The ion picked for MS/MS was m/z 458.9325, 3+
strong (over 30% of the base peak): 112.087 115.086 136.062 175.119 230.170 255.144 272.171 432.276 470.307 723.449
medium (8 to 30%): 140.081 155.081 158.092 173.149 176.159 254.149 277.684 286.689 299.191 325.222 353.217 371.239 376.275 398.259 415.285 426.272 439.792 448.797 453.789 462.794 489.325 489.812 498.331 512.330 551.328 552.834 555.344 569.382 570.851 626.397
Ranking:
#1 [TMT6plex]-S[Phospho]VRPGVVVPR | near certain, 99%
Modifications: a TMT 6/10/11-plex tag on the N-terminus and phosphorylation on S1; Calculated mass: 1373.7747 Da; Precursor mass error: +0.7 ppm; Cleavages seen: 7 of 9; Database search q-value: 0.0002; Source protein: Ankyrin repeat domain-containing protein 33B (ANKRD33B, A6NCL7); Residues the ladder does not order: V2-R3, G5-V6
Interpreted peaks:
ion	m/z
y7	723.449
whole tag	230.170
y2-NH3	255.144
y1	175.119
y4	470.307
y2	272.171
immonium R-NH3	112.087
int PGV	254.149
precursor-H3PO4^3	426.272
y6	626.397
int PGVV	353.217
b3-H3PO4^2	277.684
b2-H3PO4	398.259
y3	371.239
y1-NH3	158.092
y9^2	489.812
b7-H3PO4^2	453.789

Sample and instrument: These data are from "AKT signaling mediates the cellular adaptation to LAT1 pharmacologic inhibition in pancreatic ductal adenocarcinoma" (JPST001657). Species sampled: Homo sapiens. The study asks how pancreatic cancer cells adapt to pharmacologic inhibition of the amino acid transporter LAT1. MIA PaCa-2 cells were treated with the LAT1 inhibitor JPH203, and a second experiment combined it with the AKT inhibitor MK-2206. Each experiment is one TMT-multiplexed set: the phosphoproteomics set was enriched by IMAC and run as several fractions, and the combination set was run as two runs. Proteins were digested with trypsin. Recorded on Q Exactive.